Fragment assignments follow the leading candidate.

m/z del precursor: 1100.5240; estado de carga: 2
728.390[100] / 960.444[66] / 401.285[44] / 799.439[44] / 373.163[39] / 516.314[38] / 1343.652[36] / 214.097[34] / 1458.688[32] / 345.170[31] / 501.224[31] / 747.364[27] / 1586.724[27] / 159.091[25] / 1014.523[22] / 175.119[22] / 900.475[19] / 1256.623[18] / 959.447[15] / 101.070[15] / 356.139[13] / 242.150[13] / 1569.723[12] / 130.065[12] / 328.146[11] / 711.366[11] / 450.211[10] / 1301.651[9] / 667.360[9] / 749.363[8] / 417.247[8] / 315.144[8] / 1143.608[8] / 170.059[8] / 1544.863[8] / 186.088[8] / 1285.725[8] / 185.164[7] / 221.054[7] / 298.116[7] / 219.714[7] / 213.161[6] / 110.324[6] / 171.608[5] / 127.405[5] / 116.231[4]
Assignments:
175.12  y1 +R
401.29  y3 +LI
516.31  y4 +D
728.39  y6 +PD
799.44  y7 +A
900.48  y8 +T
1014.52  y9 +N
1256.62  y11 +NQ
1343.65  y12 +S
1458.69  y13 +D
1586.72  y14 +Q
373.16  b2 +WW
501.22  b3 +Q
1569.72  b13
711.37  y6-NH3
345.17  a2
242.15  internal QL
315.14  internal WQ
101.07  immonium Q
159.09  immonium W
Plausible peptides: {"WWQLQDSNQNTAPDDLIR": 0.99}
Chemical formula: C96H142N28O32 | Bonds covered: 14 of 17 | Neutral mass: 2199.033 Da | Order not shown by the fragments: N8-Q9

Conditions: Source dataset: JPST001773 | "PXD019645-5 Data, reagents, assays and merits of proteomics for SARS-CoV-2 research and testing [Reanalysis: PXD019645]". Proteins were subjected to digestion with trypsin. Instrument = Orbitrap Fusion Lumos.